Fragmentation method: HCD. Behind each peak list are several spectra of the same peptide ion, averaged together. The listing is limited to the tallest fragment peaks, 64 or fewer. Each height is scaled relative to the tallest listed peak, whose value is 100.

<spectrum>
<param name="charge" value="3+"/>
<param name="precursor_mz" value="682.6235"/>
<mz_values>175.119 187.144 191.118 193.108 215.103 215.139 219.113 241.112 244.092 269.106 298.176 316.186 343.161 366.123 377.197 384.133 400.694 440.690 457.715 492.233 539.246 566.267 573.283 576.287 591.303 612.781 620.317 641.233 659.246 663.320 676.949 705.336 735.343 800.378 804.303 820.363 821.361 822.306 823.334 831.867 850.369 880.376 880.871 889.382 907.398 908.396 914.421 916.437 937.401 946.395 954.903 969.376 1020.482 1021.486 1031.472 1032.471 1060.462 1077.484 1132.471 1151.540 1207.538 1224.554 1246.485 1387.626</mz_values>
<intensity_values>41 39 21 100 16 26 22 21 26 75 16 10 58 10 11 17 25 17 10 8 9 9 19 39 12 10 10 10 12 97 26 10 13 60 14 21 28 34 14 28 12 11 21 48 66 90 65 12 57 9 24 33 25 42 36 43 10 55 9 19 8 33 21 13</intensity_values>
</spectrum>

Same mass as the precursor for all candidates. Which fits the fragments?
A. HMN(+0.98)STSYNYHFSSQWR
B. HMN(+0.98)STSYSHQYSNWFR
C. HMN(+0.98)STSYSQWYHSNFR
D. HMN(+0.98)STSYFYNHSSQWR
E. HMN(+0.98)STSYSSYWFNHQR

The peptide is HMN(+0.98)STSYFYNHSSQWR (D).

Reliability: 99%
Matched peaks:
* 663.320 = y5
* 269.106 = b2
* 914.421 = y7
* 800.378 = y6
* 1077.484 = y8
* 889.382 = y14++
* 175.119 = y1
* 576.287 = y4
* 822.306 = b7
* 969.376 = b8
* 1224.554 = y9
* 831.867 = y13++
* 676.949 = p-NH3+++
* 400.694 = y6++
* 954.903 = y15++
* 241.112 = a2
* 880.871 = y14-NH3++
* 1246.485 = b10
* 384.133 = b3
* 804.303 = b7-H2O
* 1387.626 = y10
* 659.246 = b6
* 880.376 = y14-H2O++
* 366.123 = b3-H2O
* 457.715 = y7++
* 641.233 = b6-H2O
* 1060.462 = y8-NH3
* 612.781 = y9++
* 946.395 = y15-NH3++
* 539.246 = y8++